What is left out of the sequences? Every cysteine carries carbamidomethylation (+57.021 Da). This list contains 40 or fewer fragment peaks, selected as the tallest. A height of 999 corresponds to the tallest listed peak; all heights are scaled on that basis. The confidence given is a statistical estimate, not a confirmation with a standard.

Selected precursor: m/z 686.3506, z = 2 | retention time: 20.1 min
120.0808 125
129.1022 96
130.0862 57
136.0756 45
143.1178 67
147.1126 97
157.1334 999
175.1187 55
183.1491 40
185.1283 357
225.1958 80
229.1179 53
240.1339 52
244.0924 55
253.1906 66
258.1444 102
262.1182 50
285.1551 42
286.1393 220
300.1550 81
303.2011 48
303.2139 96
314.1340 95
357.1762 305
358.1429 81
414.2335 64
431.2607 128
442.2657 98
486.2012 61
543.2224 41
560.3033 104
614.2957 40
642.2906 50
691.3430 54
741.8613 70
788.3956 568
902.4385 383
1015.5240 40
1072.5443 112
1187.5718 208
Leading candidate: AIDGINPMEQGVK
P(correct): 0.99
Precursor mass error: +0.2 ppm | Matched intensity: 79% | Bonds covered: 10 of 12 | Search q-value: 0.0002 | Source protein: Dihydroorotase (COPRO5265_0356, B5Y7H5) | Protein positions: 91-103 | Organism: Coprothermobacter proteolyticus | Precursor neutral mass: 1370.687 Da
Marked peaks: {"157.1334": "a2", "788.3956": "y7", "902.4385": "y8", "185.1283": "b2", "357.1762": "b4", "286.1393": "internal IDG", "1187.5718": "y11", "431.2607": "y4", "1072.5443": "y10", "560.3033": "y5", "147.1126": "y1", "129.1022": "y1-H2O", "358.1429": "internal PME", "300.1550": "b3", "414.2335": "y4-NH3", "486.2012": "internal PMEQ", "130.0862": "y1-NH3", "691.3430": "y6", "229.1179": "internal ID", "642.2906": "internal PMEQGV", "303.2011": "y3", "285.1551": "internal GIN", "543.2224": "internal PMEQG", "1015.5240": "y9"}

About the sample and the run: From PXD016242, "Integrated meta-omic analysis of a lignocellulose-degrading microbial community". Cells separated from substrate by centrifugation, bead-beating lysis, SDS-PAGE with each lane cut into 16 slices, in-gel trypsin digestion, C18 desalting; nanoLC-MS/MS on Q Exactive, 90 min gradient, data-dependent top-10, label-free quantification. Recorded for this sample: organism: SEM1b microbial consortium (Ruminiclostridium thermocellum, Coprothermobacter proteolyticus, Methanothermobacter thermautotrophicus and others); material: cells from culture; medium: spruce cellulose medium; time: 13 h. Digestion of the proteins employed trypsin. Which instrument and fragmentation? Q Exactive and HCD.